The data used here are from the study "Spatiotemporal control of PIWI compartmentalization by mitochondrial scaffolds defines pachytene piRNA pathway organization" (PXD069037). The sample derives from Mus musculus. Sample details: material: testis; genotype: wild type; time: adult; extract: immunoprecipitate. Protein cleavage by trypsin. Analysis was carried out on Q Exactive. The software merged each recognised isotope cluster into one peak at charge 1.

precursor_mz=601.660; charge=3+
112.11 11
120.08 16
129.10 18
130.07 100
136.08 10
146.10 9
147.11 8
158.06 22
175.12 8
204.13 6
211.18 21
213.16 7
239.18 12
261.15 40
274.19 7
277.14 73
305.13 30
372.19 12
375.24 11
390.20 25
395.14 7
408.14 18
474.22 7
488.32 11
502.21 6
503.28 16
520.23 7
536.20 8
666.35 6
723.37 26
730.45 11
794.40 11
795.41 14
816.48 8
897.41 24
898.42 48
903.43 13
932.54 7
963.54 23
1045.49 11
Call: GSEEQVLKCVELLLSR
Certainty: fair
Close rivals: none found
Precursor neutral mass: 1801.958 Da
Annotated peaks:
175.12,y1
375.24,y3
488.32,y4
730.45,y6